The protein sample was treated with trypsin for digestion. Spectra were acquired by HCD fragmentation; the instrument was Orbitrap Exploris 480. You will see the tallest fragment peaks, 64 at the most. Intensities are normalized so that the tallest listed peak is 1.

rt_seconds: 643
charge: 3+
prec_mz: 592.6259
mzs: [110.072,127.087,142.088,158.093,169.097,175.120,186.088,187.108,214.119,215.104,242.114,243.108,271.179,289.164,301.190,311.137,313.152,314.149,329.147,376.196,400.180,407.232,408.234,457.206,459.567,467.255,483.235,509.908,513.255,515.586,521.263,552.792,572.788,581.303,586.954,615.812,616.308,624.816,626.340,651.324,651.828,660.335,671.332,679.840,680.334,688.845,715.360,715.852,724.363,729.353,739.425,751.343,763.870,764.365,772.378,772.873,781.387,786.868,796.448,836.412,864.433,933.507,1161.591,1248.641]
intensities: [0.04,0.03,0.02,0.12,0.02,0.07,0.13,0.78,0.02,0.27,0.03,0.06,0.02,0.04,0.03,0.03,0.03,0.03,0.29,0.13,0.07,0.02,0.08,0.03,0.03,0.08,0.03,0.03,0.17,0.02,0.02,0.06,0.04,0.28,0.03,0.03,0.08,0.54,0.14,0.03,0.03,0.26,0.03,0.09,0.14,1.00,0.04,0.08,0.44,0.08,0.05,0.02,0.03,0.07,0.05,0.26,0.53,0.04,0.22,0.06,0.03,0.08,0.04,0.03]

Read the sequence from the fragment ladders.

At charge 3+, a precursor m/z of 592.6259 gives a neutral mass of 1774.856 Da.

Reading the y ions from the C-terminus, with water plus a proton (19.018) as the start:
y1 175.120: +156.102 = R
y(n) 289.164: +114.044 = maybe N, or G + G
y(n) 376.196: +87.032 = S
y(n) 513.255: +137.059 = H
y(n) 626.340: +113.085 = L/I
y(n) 739.425: +113.085 = L/I
y(n) 796.448: +57.023 = G
y(n) 933.507: +137.059 = H
y(n) 1161.591: +228.084 = a gap (could be M + P, or N + N, in either order)
Taking the last y ion from MH+ leaves 614.27 = a stretch of undetermined residues

b series from the N-terminal end, starting value H+ (1.007):
b2 215.104: +214.097 = a gap (could be D + V, in either order)
b3 329.147: +114.043 = N
b4 400.180: +71.033 = A
b5 457.206: +57.026 = G

b 457.206 plus y 1161.591 differs from the neutral mass plus two protons by 158.07 = a gap (could be A + S, or G + T, in either order)

What the steps support is <gap 214.097>NAG<gap 158.07><gap 228.084>HGLLHS<gap 114.044>R; they leave the rest open. Read L as L or I.

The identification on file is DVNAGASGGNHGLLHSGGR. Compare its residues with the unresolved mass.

214.097: DV, 214.095 by calculation
158.07: AS, 158.069 by calculation
228.084: GGN, 228.086 by calculation
114.044: GG, 114.043 by calculation
Peptide mass: 1774.846 Da (calculated).

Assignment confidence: 99%
What each peak is:
110.072 → immonium H
158.093 → y1-NH3+
175.120 → y1+
186.088 → NA internal
187.108 → a2+
214.119 → VN internal
215.104 → b2+
243.108 → NAG internal
289.164 → y3+
311.137 → b3-H2O+
314.149 → NAGA internal
329.147 → b3+
376.196 → y4+
400.180 → b4+
457.206 → b5+
467.255 → y9++
513.255 → y5+
521.263 → y17+++
552.792 → y11++
572.788 → y12-NH3++
581.303 → y12++
586.954 → precursor-NH3+++
615.812 → y13-H2O++
616.308 → y13-NH3++
624.816 → y13++
626.340 → y6+
651.324 → y14-H2O++
651.828 → y14-NH3++
660.335 → y14++
679.840 → y15-H2O++
680.334 → y15-NH3++
688.845 → y15++
715.360 → y16-H2O++
715.852 → y16-NH3++
724.363 → y16++
739.425 → y7+
763.870 → b17-H2O++
772.378 → y17-H2O++
772.873 → b17++
781.387 → y17++
796.448 → y8+
933.507 → y9+
1161.591 → y12+